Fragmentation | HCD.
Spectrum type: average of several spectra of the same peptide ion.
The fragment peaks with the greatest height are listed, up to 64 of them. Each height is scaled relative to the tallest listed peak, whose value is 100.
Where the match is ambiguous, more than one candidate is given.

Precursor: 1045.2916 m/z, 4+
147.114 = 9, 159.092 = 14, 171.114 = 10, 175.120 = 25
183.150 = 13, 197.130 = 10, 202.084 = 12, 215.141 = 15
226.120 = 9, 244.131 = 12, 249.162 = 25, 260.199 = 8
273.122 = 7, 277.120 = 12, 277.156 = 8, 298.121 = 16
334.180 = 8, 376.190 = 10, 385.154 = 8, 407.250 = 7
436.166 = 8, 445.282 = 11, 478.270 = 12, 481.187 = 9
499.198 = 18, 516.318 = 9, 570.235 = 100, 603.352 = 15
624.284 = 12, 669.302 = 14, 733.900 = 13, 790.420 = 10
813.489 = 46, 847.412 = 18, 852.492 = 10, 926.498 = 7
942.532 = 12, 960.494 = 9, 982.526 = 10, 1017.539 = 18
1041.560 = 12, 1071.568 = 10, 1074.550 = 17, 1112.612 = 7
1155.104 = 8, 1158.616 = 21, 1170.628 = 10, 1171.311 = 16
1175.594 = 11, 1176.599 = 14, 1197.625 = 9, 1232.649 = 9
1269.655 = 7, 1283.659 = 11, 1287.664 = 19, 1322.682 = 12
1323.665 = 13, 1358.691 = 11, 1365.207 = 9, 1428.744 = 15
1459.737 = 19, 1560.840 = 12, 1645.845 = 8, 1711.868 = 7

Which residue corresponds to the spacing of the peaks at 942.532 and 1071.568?
Difference 129.036, in line with glutamate (E) (residue mass 129.043).

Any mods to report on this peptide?
Yes; cyclisation to pyroglutamate on Q1.

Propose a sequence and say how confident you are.
* Q(pyro)WSNAVEFLPEIKPYRLDLLHSVTAESEEPLSAGQIK | secure

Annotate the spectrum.
y1 (147.114), y2 (260.199), y4 (445.282), y5 (516.318), y6 (603.352), y8 (813.489), y8 2+ (407.250), y9 (942.532), y10 (1071.568), y11 (1158.616), y12 (1287.664), y13 (1358.691), y14 (1459.737), y16 (1645.845), y28 2+ (1560.840), y31 3+ (1170.628), y36 4+ (1017.539), b2 (298.121), b3 (385.154), b4 (499.198), b5 (570.235), b6 (669.302), y12-H2O (1269.655), b4-H2O (481.187), internal AV (171.114), internal SN (202.084), internal SNA (273.122), internal EF (277.120), internal VEF (376.190), immonium W (159.092)